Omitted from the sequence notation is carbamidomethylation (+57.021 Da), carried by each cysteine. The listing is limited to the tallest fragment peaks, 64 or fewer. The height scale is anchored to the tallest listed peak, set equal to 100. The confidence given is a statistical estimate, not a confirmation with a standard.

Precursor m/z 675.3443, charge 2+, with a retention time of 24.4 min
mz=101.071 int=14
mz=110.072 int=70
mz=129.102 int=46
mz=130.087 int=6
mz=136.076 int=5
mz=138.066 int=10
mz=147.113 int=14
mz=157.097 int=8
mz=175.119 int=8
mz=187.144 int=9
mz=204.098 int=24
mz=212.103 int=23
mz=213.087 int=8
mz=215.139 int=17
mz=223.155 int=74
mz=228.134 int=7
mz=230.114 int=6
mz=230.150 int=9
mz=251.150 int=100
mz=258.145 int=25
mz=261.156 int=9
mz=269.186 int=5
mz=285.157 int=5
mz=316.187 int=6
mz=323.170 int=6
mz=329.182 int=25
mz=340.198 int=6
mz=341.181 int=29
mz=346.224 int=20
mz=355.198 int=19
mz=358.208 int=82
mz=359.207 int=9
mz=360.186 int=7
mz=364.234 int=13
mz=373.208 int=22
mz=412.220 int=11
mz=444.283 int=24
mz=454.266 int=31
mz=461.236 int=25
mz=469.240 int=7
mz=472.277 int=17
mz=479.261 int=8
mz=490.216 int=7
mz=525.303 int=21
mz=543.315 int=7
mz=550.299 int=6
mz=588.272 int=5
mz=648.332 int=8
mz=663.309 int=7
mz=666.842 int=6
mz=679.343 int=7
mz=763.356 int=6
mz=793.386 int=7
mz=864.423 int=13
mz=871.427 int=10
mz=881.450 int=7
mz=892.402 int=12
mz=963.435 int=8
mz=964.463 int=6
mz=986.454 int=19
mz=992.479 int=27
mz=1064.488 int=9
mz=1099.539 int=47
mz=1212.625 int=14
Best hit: HLIDAENAQPNK
Confidence: uncertain
Lower-ranked matches: HLLDAENAQPNK, uncertain
Precursor neutral mass: 1348.674 Da
Interpreted peaks (best match):
mz=101.071 int=14 imm Q
mz=110.072 int=70 imm H
mz=129.102 int=46 y1-H2O+
mz=130.087 int=6 y1-NH3+
mz=136.076 int=5 none
mz=138.066 int=10 none
mz=147.113 int=14 y1+
mz=157.097 int=8 none
mz=175.119 int=8 none
mz=187.144 int=9 none
mz=204.098 int=24 none
mz=212.103 int=23 internal PN
mz=213.087 int=8 none
mz=215.139 int=17 none
mz=223.155 int=74 a2+
mz=228.134 int=7 none
mz=230.114 int=6 none
mz=230.150 int=9 none
mz=251.150 int=100 b2+
mz=258.145 int=25 none
mz=261.156 int=9 y2+
mz=269.186 int=5 none
mz=285.157 int=5 none
mz=316.187 int=6 none
mz=323.170 int=6 none
mz=329.182 int=25 none
mz=340.198 int=6 y3-H2O+
mz=341.181 int=29 y3-NH3+
mz=346.224 int=20 b3-H2O+
mz=355.198 int=19 none
mz=358.208 int=82 y3+
mz=359.207 int=9 none
mz=360.186 int=7 none
mz=364.234 int=13 b3+
mz=373.208 int=22 none
mz=412.220 int=11 none
mz=444.283 int=24 none
mz=454.266 int=31 none
mz=461.236 int=25 none
mz=469.240 int=7 y4-NH3+
mz=472.277 int=17 none
mz=479.261 int=8 b4+
mz=490.216 int=7 none
mz=525.303 int=21 none
mz=543.315 int=7 none
mz=550.299 int=6 b5+
mz=588.272 int=5 none
mz=648.332 int=8 none
mz=663.309 int=7 none
mz=666.842 int=6 none
mz=679.343 int=7 b6+
mz=763.356 int=6 none
mz=793.386 int=7 b7+
mz=864.423 int=13 b8+
mz=871.427 int=10 y8+
mz=881.450 int=7 none
mz=892.402 int=12 none
mz=963.435 int=8 none
mz=964.463 int=6 none
mz=986.454 int=19 y9+
mz=992.479 int=27 b9+
mz=1064.488 int=9 none
mz=1099.539 int=47 y10+
mz=1212.625 int=14 y11+

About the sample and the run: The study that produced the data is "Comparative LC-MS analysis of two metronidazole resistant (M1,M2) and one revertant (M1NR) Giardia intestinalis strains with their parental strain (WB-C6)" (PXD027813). Organism(s): Giardia lamblia ATCC 50803. Recorded for this sample: material: trophozoite cells; medium: TYI-S-33; strain: WB-C6; genotype: parental, metronidazole sensitive. Proteolysis: trypsin. For these measurements the instrument was Q Exactive Plus and fragmentation was done by HCD.